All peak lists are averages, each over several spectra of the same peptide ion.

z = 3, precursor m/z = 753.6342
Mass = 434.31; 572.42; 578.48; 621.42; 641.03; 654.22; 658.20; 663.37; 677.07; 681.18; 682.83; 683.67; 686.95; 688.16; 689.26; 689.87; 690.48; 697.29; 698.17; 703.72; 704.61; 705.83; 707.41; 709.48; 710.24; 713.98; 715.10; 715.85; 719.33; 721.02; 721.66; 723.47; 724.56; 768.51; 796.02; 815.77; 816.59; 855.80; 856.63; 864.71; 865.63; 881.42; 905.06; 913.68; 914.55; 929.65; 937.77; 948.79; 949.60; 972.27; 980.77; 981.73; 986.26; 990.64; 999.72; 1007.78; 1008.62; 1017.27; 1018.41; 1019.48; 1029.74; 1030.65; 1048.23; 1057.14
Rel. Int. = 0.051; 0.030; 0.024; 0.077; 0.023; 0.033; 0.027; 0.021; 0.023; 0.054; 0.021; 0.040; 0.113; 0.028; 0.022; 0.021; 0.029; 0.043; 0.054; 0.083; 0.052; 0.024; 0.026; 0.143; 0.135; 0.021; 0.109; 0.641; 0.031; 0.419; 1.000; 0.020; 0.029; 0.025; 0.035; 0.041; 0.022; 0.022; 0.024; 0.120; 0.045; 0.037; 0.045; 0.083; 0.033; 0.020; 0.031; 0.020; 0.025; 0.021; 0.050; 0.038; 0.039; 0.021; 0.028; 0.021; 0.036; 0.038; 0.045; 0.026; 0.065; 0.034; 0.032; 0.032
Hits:
1) NSSNEHVLHHC(+57.02)NS(+79.97)NDASEK (95%)
Calculated mass: 2257.8808 Da
Share of listed intensity explained: 22%
Bond coverage: 6 of 18
Residues the ladder does not order: N1-S2, S3-L8, H10-N12, N14-D15, A16-K19
Fragment ions: y4 at 434.31, y6 at 663.37, y17+++ at 686.95, b8 at 881.42, b9 at 1018.41, b12++ at 715.10, b15++ at 913.68, y14++ or b15-H3PO4++ at 864.71, precursor-H3PO4+++ at 721.02, b9 M+1 at 1019.48

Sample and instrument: The specimen is from Plasmodium falciparum. Fragmentation technique: CID. Expect fragment mass errors of up to 0.5 m/z.